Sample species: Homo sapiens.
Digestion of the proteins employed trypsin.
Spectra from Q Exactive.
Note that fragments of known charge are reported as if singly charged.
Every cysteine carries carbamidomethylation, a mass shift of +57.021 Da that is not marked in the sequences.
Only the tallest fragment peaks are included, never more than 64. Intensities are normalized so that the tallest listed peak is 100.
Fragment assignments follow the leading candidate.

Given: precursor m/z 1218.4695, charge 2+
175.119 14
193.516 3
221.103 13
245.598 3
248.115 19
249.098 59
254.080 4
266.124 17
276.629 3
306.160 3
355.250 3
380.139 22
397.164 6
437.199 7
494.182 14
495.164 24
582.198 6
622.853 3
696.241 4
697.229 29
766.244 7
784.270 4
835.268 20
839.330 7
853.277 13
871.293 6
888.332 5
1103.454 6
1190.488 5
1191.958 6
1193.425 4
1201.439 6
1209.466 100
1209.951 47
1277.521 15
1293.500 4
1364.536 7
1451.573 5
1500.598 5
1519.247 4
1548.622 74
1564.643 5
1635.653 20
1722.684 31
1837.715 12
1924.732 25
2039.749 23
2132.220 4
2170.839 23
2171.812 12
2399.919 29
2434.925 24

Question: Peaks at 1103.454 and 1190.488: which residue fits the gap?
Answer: The match is serine (S): gap 87.034, residue mass 87.032.

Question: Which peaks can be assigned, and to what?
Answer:
- 175.119: y1
- 248.115: b2-H2O
- 249.098: b2-NH3
- 266.124: b2
- 306.160: y2
- 380.139: b3-NH3
- 397.164: b3
- 437.199: y3
- 494.182: b4-H2O
- 495.164: b4-NH3
- 582.198: b5-NH3
- 696.241: b6-H2O
- 697.229: b6-NH3
- 839.330: y6
- 871.293: b8-NH3
- 1103.454: y8
- 1190.488: y9
- 1209.466: precursor-H2O++
- 1209.951: precursor-NH3++
- 1277.521: y10
- 1364.536: y11
- 1451.573: y12
- 1548.622: y13
- 1635.653: y14
- 1722.684: y15
- 1837.715: y16
- 1924.732: y17
- 2039.749: y18

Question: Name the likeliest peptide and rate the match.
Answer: QHMDSDSSPSSSSTYCNQMMR (secure, 99%)

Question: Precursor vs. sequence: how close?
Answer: The expected m/z is 1218.4696, making the error -0.1 ppm.

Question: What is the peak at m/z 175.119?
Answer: The identity of the m/z 175.119 peak is y1: the last residue (R), charge 1+.

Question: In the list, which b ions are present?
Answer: b2 and b3.

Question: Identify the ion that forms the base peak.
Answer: m/z 1209.466 is identified as precursor-H2O++, representing the whole peptide after loss of water.